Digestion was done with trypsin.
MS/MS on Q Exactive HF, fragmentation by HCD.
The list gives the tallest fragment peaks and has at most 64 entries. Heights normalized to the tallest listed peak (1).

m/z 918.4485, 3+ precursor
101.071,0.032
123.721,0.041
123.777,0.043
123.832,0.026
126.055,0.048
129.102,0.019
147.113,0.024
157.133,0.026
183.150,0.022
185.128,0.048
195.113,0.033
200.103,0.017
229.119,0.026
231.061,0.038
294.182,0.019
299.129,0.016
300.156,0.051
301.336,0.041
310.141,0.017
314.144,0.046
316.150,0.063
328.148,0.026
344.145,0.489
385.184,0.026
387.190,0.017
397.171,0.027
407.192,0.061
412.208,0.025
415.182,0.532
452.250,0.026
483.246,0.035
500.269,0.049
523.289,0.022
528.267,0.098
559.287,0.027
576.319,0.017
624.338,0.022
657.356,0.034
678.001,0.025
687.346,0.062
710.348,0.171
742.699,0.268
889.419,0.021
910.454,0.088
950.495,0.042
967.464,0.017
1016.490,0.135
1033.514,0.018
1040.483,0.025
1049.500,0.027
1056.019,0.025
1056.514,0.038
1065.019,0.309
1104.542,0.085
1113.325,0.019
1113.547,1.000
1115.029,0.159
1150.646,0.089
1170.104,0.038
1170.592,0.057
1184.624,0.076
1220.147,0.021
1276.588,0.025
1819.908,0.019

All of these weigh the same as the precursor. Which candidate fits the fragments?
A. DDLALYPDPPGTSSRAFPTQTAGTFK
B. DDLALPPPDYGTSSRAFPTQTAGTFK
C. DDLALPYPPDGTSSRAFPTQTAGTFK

Choice B, DDLALPPPDYGTSSRAFPTQTAGTFK. Per candidate, the matched b and y ions number 12 for A, 15 for B and 13 for C.

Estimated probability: 99%
What each peak is: 101.071 imm(Q), 129.102 y1-H2O, 147.113 y1, 157.133 int. LA-CO, 185.128 int. LA, 195.113 int. PP, 229.119 int. DL, 231.061 b2, 294.182 y2, 300.156 int. DLA, 310.141 int. PPD, 316.150 a3, 344.145 b3, 387.190 a4, 397.171 b4-H2O, 407.192 int. PPPD, 415.182 b4, 452.250 y4, 500.269 a5, 523.289 y5, 528.267 b5, 624.338 y6, 910.454 y17++, 950.495 y9, 1016.490 y19++, 1056.019 y20-H2O++, 1056.514 b20-H2O++, 1065.019 y20++, 1104.542 y21-H2O++, 1113.547 y21++, 1819.908 y17